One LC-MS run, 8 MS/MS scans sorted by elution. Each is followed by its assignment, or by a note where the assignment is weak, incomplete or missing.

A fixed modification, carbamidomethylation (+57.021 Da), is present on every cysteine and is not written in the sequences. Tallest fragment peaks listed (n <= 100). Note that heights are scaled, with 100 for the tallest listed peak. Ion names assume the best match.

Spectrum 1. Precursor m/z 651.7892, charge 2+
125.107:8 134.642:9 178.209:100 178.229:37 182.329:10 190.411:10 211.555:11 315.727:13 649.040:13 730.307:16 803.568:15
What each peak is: 730.307 -> y(6)
Best match: NSEK[+114.0429]YGDGYR
Estimated probability: 0.60
Lower-ranked matches: other (prob. 0.40)
Observed mass: 1301.564 Da

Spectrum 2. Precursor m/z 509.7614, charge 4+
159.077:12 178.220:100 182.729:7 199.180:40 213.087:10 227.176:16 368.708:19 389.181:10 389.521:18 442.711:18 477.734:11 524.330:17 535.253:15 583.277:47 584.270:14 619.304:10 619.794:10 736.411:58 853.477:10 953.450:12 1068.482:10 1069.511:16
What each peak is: 199.180 -> a(2), 213.087 -> internal-PD, 227.176 -> b(2), 368.708 -> y(6)(2+), 389.181 -> y(10)(3+), 524.330 -> y(4), 583.277 -> y(10)(2+), 736.411 -> y(6), 853.477 -> b(7)-H2O, 953.450 -> y(8), 1068.482 -> y(9)
Best match: LLTTK[+114.0429]EAPDGCPDHVLR
Estimated probability: 0.90
Lower-ranked matches: none
Matched intensity: 52% | Observed mass: 2035.016 Da

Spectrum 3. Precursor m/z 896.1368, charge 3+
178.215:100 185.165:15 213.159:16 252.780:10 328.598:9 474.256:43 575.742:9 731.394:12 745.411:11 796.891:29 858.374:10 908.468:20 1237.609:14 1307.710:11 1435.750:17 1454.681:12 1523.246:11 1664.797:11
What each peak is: 185.165 -> a(2), 213.159 -> b(2), 474.256 -> y(4), 731.394 -> b(13)-H2O(2+), 745.411 -> y(7), 908.468 -> y(8), 1237.609 -> y(22)(2+), 1435.750 -> y(13)
Best match: VLATETVSHK[+114.0429]ALDADIYSAIPTEK
Estimated probability: 0.60
Lower-ranked matches: other (prob. 0.40)
Observed mass: 2685.389 Da

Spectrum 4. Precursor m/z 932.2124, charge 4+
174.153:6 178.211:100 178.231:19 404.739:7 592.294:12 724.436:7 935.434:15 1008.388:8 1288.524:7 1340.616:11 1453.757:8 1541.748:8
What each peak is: 592.294 -> y(5), 935.434 -> y(8), 1340.616 -> b(12)
Best match: TSNQLHCTLGVEISPK[+114.0429]LLAGEEDALNQTSEQTK
Estimated probability: 0.60
Lower-ranked matches: other (prob. 0.40)
Observed mass: 3724.820 Da

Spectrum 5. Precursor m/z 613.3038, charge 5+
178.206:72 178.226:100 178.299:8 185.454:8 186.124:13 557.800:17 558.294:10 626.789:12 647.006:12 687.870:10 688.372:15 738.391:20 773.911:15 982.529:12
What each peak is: 557.800 -> y(9)(2+), 687.870 -> y(11)(2+), 688.372 -> y(11)(2+) isotope, 738.391 -> y(12)(2+), 773.911 -> y(13)(2+)
Best match: LQEGYDHSYYFIATFITDHIRHHAK
Estimated probability: 0.60
Lower-ranked matches: other (prob. 0.40)
Observed mass: 3061.483 Da

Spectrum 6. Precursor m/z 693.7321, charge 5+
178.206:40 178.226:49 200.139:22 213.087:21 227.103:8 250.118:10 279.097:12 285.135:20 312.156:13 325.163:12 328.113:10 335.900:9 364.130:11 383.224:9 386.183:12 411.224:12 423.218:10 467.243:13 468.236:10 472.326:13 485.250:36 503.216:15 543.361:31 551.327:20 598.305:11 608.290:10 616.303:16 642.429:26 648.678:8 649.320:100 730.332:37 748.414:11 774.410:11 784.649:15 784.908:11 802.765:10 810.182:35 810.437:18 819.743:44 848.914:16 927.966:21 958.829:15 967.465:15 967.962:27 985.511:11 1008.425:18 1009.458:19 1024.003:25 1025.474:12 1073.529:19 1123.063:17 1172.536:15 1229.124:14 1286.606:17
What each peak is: 213.087 -> internal-DP, 227.103 -> internal-PE, 279.097 -> internal-YD, 285.135 -> b(2), 312.156 -> internal-PDV, 325.163 -> y(5)(2+), 328.113 -> internal-DPD, 386.183 -> b(3), 411.224 -> internal-PDVV, 423.218 -> y(3), 467.243 -> b(4)-H2O, 485.250 -> b(4), 503.216 -> internal-PEFE, 649.320 -> y(5), 730.332 -> b(6), 819.743 -> y(19)(3+), 967.465 -> y(14)(2+), 967.962 -> y(14)(2+) isotope, 1008.425 -> b(8), 1024.003 -> y(15)(2+), 1073.529 -> y(16)(2+), 1123.063 -> y(17)(2+), 1229.124 -> y(19)(2+), 1286.606 -> y(20)(2+)
Best match: HFTVMNYDPDVVLK[+114.0429]QVHCEEFIPEFEK
Estimated probability: 0.99
Lower-ranked matches: none
Matched intensity: 50% | Observed mass: 3463.624 Da

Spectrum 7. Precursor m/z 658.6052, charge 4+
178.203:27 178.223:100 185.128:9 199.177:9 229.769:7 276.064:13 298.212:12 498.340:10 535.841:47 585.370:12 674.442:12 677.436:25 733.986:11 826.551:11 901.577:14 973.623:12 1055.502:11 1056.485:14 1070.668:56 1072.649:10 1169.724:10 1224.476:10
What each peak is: 185.128 -> internal-AL, 276.064 -> b(2), 298.212 -> internal-LAL, 498.340 -> y(4), 535.841 -> y(9)(2+), 585.370 -> y(10)(2+), 677.436 -> y(12)(2+), 733.986 -> y(13)(2+), 826.551 -> y(7), 973.623 -> y(8), 1070.668 -> y(9), 1169.724 -> y(10)
Best match: DCIK[+114.0429]DCTSALALVPFSIKPLLR
Estimated probability: 0.90
Lower-ranked matches: none
Matched intensity: 52% | Observed mass: 2630.392 Da

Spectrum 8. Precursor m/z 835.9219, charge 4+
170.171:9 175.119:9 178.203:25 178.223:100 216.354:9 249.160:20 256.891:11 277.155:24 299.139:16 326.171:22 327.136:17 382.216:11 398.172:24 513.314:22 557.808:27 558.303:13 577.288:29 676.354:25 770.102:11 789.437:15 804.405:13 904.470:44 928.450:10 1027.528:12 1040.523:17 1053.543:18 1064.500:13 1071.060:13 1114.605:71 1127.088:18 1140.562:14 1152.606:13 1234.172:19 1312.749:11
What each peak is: 175.119 -> y(1), 299.139 -> a(2), 326.171 -> internal-PLD, 327.136 -> b(2), 398.172 -> b(3), 557.808 -> y(8)(2+), 577.288 -> y(3), 676.354 -> y(4), 789.437 -> y(5), 904.470 -> y(6), 1064.500 -> b(20)(2+), 1114.605 -> y(8), 1127.088 -> y(19)(2+), 1312.749 -> y(10)
Best match: YYALCGFGGVLSCGLTHTAVVPLDLVK[+114.0429]CR
Estimated probability: 0.90
Lower-ranked matches: none
Matched intensity: 47% | Observed mass: 3339.658 Da

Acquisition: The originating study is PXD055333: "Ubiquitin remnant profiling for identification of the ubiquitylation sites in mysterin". organism=Homo sapiens. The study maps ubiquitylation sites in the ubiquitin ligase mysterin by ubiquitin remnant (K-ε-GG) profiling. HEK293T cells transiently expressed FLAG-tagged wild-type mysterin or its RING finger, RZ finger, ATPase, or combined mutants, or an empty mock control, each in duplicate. Enzyme: trypsin. These are HCD spectra acquired on Orbitrap Fusion Lumos.